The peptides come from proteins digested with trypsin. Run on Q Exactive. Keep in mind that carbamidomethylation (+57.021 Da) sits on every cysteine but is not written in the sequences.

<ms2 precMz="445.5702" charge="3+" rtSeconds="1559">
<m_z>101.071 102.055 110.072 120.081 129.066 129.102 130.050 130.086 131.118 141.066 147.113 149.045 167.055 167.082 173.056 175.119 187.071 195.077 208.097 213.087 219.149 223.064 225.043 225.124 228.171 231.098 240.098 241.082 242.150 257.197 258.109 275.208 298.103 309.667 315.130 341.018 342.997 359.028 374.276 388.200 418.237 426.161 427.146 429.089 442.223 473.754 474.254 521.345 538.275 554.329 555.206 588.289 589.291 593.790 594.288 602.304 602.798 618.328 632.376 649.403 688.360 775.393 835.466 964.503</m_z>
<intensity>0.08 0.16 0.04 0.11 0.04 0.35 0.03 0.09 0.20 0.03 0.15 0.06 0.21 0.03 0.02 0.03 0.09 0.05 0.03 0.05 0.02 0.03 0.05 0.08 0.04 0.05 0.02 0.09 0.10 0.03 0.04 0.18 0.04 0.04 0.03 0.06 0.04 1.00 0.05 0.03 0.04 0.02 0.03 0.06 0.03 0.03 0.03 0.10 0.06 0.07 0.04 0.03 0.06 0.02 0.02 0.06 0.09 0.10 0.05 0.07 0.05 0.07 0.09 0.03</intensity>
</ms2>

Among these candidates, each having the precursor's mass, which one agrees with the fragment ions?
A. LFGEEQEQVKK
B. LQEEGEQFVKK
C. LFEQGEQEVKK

The answer is B. Matched b and y ions per candidate: 3 for A, 9 for B and 3 for C.

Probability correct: 0.99
Fragment annotation: 101.07 Imm-Q | 102.06 Imm-E | 120.08 Imm-F | 129.10 y1-H2O | 130.09 y1-NH3 | 147.11 y1 | 225.12 b2-NH3 | 242.15 b2 | 257.20 y2-H2O | 275.21 y2 | 315.13 internal GEQ | 374.28 y3 | 418.24 y7^2 | 473.75 y8-H2O^2 | 474.25 y8-H2O^2 13C | 521.35 y4 | 538.28 y9-H2O^2 | 602.30 y10-H2O^2 | 602.80 y10-NH3^2 | 632.38 y5-NH3 | 649.40 y5 | 835.47 y7 | 964.50 y8